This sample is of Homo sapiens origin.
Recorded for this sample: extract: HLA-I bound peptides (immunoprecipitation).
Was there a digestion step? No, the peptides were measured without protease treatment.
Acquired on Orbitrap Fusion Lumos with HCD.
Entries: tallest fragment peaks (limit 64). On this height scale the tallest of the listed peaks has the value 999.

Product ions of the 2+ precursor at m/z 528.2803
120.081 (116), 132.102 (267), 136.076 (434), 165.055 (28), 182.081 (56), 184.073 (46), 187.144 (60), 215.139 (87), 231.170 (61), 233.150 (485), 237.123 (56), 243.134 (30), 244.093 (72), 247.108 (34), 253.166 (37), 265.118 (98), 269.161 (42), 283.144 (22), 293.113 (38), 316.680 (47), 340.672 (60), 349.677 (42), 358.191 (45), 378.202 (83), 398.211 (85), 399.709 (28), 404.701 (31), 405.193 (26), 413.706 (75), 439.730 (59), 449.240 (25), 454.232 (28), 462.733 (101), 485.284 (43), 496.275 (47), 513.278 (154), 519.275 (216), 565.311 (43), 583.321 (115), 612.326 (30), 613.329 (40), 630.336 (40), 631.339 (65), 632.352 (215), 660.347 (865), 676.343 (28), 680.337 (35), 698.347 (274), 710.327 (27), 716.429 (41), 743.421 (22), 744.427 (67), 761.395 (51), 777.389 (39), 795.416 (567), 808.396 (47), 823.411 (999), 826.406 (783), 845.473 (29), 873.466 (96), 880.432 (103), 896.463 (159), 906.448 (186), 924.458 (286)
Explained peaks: 132.102 (y1), 233.150 (y2), 513.278 (b5), 660.347 (b6), 823.411 (b7), 924.458 (b8), 462.733 (b8++), 215.139 (y2-H2O), 378.202 (y3-H2O), 253.166 (b2-NH3), 906.448 (b8-H2O), 485.284 (a5), 632.352 (a6), 795.416 (a7), 896.463 (a8), 519.275 (prec-H2O++), 237.123 (internal-YT-CO), 244.093 (internal-DGA), 247.108 (internal-YT-H2O), 265.118 (internal-YT), 120.081 (Imm-F), 136.076 (Imm-Y)
Suggested sequence: IRDGAFYTL - 0.99
Modifications: none
Mass error: +1.2 ppm
Bonds covered: 4 of 8
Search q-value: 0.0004
Taxon: Homo sapiens
Order not fixed by the main ion series: I1-A5